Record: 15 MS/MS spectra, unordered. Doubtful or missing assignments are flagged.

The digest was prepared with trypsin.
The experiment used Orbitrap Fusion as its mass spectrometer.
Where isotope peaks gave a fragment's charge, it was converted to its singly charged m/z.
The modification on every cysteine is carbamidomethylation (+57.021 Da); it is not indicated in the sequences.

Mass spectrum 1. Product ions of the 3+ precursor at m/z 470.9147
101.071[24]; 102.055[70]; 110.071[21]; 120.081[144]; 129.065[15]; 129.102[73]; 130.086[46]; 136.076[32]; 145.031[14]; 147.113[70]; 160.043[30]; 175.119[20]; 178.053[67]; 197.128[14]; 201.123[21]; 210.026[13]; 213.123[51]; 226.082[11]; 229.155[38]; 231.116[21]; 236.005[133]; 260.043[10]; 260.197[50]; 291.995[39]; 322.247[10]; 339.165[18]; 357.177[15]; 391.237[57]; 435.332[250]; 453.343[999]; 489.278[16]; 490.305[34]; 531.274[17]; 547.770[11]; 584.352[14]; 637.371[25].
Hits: none found

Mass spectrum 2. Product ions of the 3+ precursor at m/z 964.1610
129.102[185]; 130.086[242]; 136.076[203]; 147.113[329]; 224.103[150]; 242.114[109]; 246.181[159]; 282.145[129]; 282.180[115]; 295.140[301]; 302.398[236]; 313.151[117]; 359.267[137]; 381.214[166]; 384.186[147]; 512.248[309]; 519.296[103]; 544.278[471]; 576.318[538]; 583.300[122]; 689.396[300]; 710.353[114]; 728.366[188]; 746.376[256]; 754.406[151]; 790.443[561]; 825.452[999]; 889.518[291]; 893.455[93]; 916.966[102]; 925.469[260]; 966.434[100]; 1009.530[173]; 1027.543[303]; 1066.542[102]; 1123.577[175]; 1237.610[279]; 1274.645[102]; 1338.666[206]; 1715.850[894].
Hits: none found

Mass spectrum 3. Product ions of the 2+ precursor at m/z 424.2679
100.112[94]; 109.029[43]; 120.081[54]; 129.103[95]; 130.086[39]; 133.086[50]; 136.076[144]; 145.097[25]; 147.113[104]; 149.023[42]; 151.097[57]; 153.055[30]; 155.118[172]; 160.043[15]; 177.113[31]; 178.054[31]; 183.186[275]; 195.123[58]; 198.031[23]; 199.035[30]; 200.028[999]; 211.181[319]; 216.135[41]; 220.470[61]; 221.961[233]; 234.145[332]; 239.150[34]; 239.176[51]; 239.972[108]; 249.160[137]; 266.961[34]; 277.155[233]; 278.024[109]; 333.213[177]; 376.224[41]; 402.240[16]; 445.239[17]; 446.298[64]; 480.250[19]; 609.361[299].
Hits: unidentified

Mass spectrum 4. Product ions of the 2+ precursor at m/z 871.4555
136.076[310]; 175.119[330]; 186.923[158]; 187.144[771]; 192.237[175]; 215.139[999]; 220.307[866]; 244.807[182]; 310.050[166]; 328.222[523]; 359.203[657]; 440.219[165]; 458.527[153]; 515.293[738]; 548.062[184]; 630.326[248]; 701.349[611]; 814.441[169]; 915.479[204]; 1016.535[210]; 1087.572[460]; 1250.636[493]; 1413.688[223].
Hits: no reliable match

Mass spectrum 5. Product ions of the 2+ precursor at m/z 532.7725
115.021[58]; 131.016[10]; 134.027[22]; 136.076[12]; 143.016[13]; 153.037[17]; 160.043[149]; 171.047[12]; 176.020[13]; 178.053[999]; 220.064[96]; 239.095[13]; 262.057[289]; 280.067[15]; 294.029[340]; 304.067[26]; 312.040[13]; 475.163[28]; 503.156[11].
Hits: none found

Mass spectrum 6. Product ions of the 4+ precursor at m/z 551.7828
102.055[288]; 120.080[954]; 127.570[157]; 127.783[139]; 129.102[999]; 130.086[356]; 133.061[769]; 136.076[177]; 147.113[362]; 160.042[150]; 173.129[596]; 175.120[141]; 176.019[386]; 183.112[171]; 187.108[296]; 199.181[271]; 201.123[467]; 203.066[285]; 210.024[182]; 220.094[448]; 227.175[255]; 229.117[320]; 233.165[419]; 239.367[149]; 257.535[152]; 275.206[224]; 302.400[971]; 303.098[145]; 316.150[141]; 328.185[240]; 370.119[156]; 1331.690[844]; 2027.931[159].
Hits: {"LDVTSDEIVEEWREDLKK": "90%"}
Elemental formula: C96H154N24O35
Fragment annotation: [(102.055, "imm(E)"), (129.102, "y1-H2O"), (130.086, "y1-NH3"), (147.113, "y1"), (201.123, "a2"), (229.117, "b2"), (275.206, "y2"), (316.150, "internal-DVT"), (328.185, "b3"), (1331.690, "y10")]

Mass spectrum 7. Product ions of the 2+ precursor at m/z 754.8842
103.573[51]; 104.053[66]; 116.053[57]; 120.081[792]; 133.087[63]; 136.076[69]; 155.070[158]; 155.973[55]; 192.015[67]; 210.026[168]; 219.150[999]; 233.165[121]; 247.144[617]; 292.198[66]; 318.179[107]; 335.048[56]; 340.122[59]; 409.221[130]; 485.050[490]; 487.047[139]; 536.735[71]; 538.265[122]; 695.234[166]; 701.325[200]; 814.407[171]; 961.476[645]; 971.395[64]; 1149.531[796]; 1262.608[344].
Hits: no confident match

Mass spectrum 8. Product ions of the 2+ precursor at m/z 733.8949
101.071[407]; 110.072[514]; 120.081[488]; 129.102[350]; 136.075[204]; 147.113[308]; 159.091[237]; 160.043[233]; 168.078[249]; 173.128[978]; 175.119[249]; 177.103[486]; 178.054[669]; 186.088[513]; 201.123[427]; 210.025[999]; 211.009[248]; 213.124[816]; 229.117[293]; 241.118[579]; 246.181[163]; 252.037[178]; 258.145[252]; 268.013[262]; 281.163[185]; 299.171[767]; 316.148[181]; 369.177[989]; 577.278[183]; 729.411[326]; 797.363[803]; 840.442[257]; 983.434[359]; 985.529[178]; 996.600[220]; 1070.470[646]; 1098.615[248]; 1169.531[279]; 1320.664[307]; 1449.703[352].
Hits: unknown

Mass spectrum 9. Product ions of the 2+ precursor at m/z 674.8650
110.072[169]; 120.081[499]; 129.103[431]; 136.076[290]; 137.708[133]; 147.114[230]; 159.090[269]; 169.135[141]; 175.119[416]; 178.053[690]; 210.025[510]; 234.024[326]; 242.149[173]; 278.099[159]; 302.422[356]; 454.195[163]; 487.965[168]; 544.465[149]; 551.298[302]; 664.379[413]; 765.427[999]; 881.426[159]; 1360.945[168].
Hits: {"AGLDNLTLSFAAR": "90%"}
Elemental formula: C59H97N17O19
Fragment annotation: [(120.081, "imm(F)"), (175.119, "y1"), (242.149, "b3"), (454.195, "b5-NH3"), (551.298, "y5"), (664.379, "y6"), (765.427, "y7")]

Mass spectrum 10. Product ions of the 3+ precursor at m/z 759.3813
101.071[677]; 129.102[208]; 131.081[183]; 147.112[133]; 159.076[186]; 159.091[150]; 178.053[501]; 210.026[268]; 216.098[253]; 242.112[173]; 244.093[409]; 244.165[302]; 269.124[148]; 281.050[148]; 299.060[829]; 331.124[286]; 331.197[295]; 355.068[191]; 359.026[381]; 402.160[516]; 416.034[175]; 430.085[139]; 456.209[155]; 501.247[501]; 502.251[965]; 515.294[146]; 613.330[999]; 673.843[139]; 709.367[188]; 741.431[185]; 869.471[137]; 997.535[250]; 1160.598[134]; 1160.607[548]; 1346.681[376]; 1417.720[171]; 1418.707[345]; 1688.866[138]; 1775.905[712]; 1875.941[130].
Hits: not identified

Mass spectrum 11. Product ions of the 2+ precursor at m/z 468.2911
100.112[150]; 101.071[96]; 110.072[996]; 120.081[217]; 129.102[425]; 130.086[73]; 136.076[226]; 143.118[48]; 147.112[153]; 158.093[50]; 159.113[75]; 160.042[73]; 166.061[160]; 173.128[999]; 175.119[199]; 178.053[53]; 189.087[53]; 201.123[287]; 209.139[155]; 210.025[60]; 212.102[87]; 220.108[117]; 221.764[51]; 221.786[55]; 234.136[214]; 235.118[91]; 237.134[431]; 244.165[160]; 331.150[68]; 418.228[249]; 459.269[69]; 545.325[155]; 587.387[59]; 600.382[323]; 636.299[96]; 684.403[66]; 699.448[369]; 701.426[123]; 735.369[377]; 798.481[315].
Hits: {"VHVAAAVIR": "50%", "something unlisted": "50%"}
Fragment annotation: [(110.072, "imm(H)"), (158.093, "y1-NH3"), (175.119, "y1"), (209.139, "a2"), (237.134, "b2"), (600.382, "y6"), (699.448, "y7")]

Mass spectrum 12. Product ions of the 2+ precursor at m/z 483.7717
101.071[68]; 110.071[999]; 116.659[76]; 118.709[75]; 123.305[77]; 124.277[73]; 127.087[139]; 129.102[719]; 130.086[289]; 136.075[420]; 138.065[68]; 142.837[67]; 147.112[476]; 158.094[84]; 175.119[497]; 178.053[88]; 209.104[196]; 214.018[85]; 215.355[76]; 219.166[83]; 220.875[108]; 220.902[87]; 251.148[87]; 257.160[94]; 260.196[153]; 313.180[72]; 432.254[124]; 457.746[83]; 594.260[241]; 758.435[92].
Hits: {"HAEGQAILK": "80%", "something unlisted": "20%"}
Fragment annotation: [(101.071, "imm(Q)"), (110.071, "imm(H)"), (129.102, "y1-H2O"), (130.086, "y1-NH3"), (147.112, "y1"), (209.104, "b2"), (260.196, "y2"), (594.260, "b6"), (758.435, "y7")]

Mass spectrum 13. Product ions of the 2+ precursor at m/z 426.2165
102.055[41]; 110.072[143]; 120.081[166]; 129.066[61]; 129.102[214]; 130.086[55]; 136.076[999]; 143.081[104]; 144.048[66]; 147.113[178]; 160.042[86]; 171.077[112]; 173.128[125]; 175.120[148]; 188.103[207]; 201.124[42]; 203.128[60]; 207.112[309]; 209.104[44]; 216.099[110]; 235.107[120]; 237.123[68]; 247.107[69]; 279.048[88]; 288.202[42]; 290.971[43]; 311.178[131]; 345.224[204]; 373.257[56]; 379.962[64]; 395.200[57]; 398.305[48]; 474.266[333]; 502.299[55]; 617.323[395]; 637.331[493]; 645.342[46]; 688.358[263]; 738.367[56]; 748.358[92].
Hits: {"YADEVVR": "85%", "something unlisted": "15%"}
Elemental formula: C37H58N10O13
Fragment annotation: [(102.055, "imm(E)"), (136.076, "imm(Y)"), (175.120, "y1"), (207.112, "a2"), (235.107, "b2"), (373.257, "y3"), (502.299, "y4"), (617.323, "y5"), (688.358, "y6")]

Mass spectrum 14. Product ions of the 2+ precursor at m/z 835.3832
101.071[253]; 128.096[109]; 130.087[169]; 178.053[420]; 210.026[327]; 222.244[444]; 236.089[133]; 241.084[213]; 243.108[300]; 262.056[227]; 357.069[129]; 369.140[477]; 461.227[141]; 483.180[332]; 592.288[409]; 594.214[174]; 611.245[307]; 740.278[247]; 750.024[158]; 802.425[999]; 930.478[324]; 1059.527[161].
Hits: {"QESHEQEVNREER": "30%", "something unlisted": "70%"}
Fragment annotation: [(101.071, "a1"), (241.084, "b2-NH3"), (483.180, "internal-ESHE"), (594.214, "b5-NH3"), (611.245, "b5"), (802.425, "y6"), (1059.527, "y8")]

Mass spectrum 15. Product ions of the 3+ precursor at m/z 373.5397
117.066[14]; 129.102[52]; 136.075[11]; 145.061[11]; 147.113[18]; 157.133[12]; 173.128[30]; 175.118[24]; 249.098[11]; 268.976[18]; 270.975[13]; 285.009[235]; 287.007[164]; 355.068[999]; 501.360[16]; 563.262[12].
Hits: no reliable match